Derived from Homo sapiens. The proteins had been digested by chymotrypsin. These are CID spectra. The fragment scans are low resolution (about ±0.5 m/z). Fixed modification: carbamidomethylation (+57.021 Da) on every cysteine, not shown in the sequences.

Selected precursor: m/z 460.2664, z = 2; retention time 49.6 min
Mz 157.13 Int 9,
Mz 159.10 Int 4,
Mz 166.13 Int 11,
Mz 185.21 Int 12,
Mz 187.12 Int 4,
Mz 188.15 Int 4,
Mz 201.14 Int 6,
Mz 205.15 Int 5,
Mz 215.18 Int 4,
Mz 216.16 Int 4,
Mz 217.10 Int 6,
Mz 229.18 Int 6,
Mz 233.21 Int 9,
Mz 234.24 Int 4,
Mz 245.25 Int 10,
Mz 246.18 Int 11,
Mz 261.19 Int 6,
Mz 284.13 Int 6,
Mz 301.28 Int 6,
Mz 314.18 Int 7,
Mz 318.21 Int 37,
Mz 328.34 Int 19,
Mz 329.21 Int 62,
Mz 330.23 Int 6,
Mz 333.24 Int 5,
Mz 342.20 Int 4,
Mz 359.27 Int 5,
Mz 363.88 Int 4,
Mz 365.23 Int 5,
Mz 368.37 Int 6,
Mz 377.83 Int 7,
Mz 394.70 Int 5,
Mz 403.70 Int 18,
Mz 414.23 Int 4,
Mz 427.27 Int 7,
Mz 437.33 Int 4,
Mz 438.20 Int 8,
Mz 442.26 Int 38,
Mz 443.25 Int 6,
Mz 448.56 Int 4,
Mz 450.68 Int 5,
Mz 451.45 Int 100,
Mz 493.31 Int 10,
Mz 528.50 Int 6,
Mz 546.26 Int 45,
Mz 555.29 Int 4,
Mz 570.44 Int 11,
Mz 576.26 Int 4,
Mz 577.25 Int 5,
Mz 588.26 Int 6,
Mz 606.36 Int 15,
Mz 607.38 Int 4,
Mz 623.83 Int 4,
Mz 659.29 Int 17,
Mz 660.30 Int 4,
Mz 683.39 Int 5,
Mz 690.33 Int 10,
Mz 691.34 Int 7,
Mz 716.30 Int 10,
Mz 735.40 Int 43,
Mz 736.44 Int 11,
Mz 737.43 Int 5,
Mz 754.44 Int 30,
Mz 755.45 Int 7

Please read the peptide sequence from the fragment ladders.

The precursor ion (m/z 460.2664, charge 2+) has a neutral mass of 918.518 Da.

The y ladder begins at 19.018 (water plus a proton) and is read from the C-terminus:
y1 166.13: +147.11 = F
y3 365.23: +199.10 = a gap (could be A + K/Q, in either order)
y4 493.31: +128.08 = K/Q
y5 606.36: +113.05 = L/I
y6 735.40: +129.04 = E
Spacing between the final y ion and MH+: 184.13 = a gap (could be A + L/I, or P + S, in either order)

b series, read from the N-terminus, starting from a proton (1.007):
b2 185.21: +184.20 = a gap (could be A + L/I, or P + S, in either order)
b3 314.18: +128.97 = E
b4 427.27: +113.09 = L/I
b5 555.29: +128.02 = K/Q
b6 683.39: +128.10 = K/Q
b7 754.44: +71.05 = A
Difference between MH+ less water and the last b ion: 147.07 = F

Putting the steps together: <184.20>EL(K/Q)(K/Q)AF. This is not a full sequence. Each L may be isoleucine.

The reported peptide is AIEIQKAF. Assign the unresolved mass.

- AI: calculated 184.121, observed 184.20
Whole peptide: calculated 918.517 Da, measured 918.518.

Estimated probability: 0.95
Matched peaks: 451.45 parent-H2O²⁺, 735.40 y_6, 754.44 b_7, 606.36 y_5, 185.21 b_2, 166.13 y_1, 493.31 y_4, 157.13 a_2, 755.45 b_7 13C, 314.18 b_3, 427.27 b_4, 683.39 b_6, 365.23 y_3, 607.38 y_5 13C, 555.29 b_5